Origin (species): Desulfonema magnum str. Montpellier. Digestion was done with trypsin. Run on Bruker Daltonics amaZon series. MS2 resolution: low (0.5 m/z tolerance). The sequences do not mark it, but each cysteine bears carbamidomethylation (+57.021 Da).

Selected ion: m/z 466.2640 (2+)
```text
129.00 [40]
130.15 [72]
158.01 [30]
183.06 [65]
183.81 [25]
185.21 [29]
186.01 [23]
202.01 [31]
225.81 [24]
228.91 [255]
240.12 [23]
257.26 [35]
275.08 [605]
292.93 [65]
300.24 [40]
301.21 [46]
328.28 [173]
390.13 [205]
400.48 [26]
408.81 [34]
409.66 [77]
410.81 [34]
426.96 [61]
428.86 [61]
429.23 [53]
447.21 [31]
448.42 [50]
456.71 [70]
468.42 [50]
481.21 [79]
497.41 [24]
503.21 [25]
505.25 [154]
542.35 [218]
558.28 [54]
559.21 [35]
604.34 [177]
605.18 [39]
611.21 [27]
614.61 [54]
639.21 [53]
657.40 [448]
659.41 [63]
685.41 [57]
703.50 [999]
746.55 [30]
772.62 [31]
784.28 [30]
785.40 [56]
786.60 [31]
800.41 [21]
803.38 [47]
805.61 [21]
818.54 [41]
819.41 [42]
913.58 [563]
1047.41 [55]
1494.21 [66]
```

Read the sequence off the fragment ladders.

A precursor at m/z 466.2640 with charge 2+ means a neutral mass of 930.513 Da.

y-ion series, C-terminus onward, starting at 19.018 (water plus a proton):
y2 275.08: +256.06 = tentatively K/Q + K/Q
y3 390.13: +115.05 = D
y4 505.25: +115.12 = D
y5 604.34: +99.09 = V
y6 703.50: +99.16 = V
y7 818.54: +115.04 = D
Remaining mass between the last y ion and MH+: 112.98 = L/I

In the b series, reading runs from the N-terminus and begins at a proton (1.007):
b2 228.91: +227.90 = a gap that may be D + L/I, or E + V, or M + P, or N + N (this step gives no order)
b3 328.28: +99.37 = V
b5 542.35: +214.07 = a gap that may be D + V, or L/I + T (this step gives no order)
b6 657.40: +115.05 = D
b7 785.40: +128.00 = K/Q
The last b ion falls 128.11 short of MH+ minus water, which corresponds to K/Q

The matching sequence is IDVVDDKK, which has a calculated mass of 930.502 Da. Caveat: nothing in these steps tells L from I or K from Q.

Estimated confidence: almost certain, 99%
What each peak is:
y6 703.50
y2 275.08
b6 657.40
b2 228.91
b5 542.35
y3 390.13
y5 604.34
b3 328.28
y4 505.25
y1-17 130.15
y6-18 685.41
b7 785.40
b6-18 639.21
y7 818.54
a3 300.24
y5 isotope 605.18
y2-18 257.26
y7-18 800.41